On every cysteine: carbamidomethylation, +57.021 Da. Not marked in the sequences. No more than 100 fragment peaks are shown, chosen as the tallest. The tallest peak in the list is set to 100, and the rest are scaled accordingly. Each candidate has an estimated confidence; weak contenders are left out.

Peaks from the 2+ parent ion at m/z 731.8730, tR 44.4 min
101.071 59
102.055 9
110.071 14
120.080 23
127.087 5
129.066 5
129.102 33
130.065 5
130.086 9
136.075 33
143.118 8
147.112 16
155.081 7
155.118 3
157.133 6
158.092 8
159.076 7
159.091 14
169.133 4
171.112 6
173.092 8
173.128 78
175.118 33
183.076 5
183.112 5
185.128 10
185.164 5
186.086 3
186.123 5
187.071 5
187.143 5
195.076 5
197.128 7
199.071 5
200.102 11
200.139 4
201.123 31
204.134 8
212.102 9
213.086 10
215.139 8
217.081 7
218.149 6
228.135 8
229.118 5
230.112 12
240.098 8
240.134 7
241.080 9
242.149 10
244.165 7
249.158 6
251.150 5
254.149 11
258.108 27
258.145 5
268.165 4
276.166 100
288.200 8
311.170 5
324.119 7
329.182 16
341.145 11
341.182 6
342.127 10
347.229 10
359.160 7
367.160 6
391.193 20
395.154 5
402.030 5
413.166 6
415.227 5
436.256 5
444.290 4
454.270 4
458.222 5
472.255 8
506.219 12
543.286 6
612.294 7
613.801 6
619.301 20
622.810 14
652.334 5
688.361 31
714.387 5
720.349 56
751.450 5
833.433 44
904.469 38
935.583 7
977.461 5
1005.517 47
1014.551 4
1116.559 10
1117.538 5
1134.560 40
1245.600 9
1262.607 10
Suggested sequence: SLQETALTLDDTR (confidence 0.99)
PTMs: none; Formula: C60H103N17O25; Calculated monoisotopic mass: 1461.7311 Da; Source protein: Nucleoporin NSP1-like C-terminal domain-containing protein (PTTT1_LOCUS17489, A0A8J9T186); Location: 451-463; Organism: Phaeodactylum tricornutum; Observed mass: 1461.731 Da
Marked peaks:
mz,ion
101.071,imm. Q
102.055,imm. E
155.081,int. TA-H2O
157.133,int. AL-CO
158.092,y1-NH3
173.092,int. TA
173.128,a2
175.118,y1
183.112,b2-H2O
185.128,int. AL
187.143,int. LT-CO
197.128,int. LT-H2O
199.071,int. DT-H2O
201.123,b2
215.139,int. LT
217.081,int. DT
229.118,int. LD
230.112,int. QE-CO
240.098,int. QE-H2O
242.149,int. LQ
258.108,int. QE
276.166,y2
311.170,b3-H2O
329.182,b3
391.193,y3
458.222,b4
506.219,y4
612.294,b6-H2O
619.301,y5
622.810,y11-H2O²⁺
688.361,y12²⁺
720.349,y6
833.433,y7
904.469,y8
1005.517,y9
1116.559,y10-H2O
1117.538,y10-NH3
1134.560,y10
1245.600,y11-NH3
1262.607,y11

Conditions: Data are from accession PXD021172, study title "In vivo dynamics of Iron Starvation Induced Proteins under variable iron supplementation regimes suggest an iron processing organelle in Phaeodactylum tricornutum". The sample analysed here came from Phaeodactylum tricornutum. Recorded for this sample: material: cells. Proteins were cut into peptides with trypsin. Source instrument: Q Exactive Plus.